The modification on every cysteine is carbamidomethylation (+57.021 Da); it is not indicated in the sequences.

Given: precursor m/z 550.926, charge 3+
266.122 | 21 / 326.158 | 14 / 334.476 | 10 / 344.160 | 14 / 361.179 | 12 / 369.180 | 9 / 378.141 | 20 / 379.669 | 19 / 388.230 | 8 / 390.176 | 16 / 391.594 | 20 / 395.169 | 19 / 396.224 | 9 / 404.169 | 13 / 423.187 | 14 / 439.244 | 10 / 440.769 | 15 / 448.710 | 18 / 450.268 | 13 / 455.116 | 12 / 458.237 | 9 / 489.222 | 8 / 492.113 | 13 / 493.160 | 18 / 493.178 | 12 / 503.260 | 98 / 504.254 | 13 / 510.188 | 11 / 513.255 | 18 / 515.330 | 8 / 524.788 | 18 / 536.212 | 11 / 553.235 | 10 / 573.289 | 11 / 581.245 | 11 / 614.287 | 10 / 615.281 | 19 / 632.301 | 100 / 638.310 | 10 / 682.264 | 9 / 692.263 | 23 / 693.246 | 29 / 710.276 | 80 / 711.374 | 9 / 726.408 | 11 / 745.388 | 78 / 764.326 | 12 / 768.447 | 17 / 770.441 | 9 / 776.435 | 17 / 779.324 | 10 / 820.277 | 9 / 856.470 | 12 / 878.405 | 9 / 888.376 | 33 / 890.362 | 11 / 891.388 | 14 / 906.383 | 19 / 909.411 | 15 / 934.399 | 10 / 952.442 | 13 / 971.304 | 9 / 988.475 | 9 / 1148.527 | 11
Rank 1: QHEDAEPVIEAAADR
Certainty: 99%
Runners-up: nothing close
Calculated mass: 1649.7645 Da
Explained intensity: 50%
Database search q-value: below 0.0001
Protein match: Dihydrofolate synthase/folylpolyglutamate synthase (CCNA_03655, A0A0H3CDY1)
Position in protein: 199-213
Taxon: Caulobacter vibrioides
Fragment annotation:
266.122 | 21 [b2] / 326.158 | 14 [unassigned] / 334.476 | 10 [unassigned] / 344.160 | 14 [y3-NH3] / 361.179 | 12 [y3] / 369.180 | 9 [unassigned] / 378.141 | 20 [b3-NH3] / 379.669 | 19 [unassigned] / 388.230 | 8 [unassigned] / 390.176 | 16 [unassigned] / 391.594 | 20 [unassigned] / 395.169 | 19 [b3] / 396.224 | 9 [unassigned] / 404.169 | 13 [b7++] / 423.187 | 14 [unassigned] / 439.244 | 10 [unassigned] / 440.769 | 15 [unassigned] / 448.710 | 18 [unassigned] / 450.268 | 13 [unassigned] / 455.116 | 12 [unassigned] / 458.237 | 9 [unassigned] / 489.222 | 8 [unassigned] / 492.113 | 13 [unassigned] / 493.160 | 18 [unassigned] / 493.178 | 12 [unassigned] / 503.260 | 98 [y5] / 504.254 | 13 [unassigned] / 510.188 | 11 [b4] / 513.255 | 18 [unassigned] / 515.330 | 8 [unassigned] / 524.788 | 18 [unassigned] / 536.212 | 11 [unassigned] / 553.235 | 10 [unassigned] / 573.289 | 11 [unassigned] / 581.245 | 11 [unassigned] / 614.287 | 10 [y6-H2O] / 615.281 | 19 [y6-NH3] / 632.301 | 100 [y6] / 638.310 | 10 [unassigned] / 682.264 | 9 [unassigned] / 692.263 | 23 [b6-H2O] / 693.246 | 29 [b6-NH3] / 710.276 | 80 [b6] / 711.374 | 9 [unassigned] / 726.408 | 11 [unassigned] / 745.388 | 78 [y7] / 764.326 | 12 [unassigned] / 768.447 | 17 [unassigned] / 770.441 | 9 [unassigned] / 776.435 | 17 [unassigned] / 779.324 | 10 [unassigned] / 820.277 | 9 [unassigned] / 856.470 | 12 [unassigned] / 878.405 | 9 [unassigned] / 888.376 | 33 [b8-H2O] / 890.362 | 11 [unassigned] / 891.388 | 14 [unassigned] / 906.383 | 19 [unassigned] / 909.411 | 15 [unassigned] / 934.399 | 10 [unassigned] / 952.442 | 13 [unassigned] / 971.304 | 9 [unassigned] / 988.475 | 9 [unassigned] / 1148.527 | 11 [b10]

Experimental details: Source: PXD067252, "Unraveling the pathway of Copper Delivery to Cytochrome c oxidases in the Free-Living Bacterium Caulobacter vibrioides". The specimen is from Caulobacter vibrioides NA1000. Experimental condition: strain: NA1000; material: whole cells. Peptides were generated by digestion with trypsin. Data were collected on timsTOF Pro.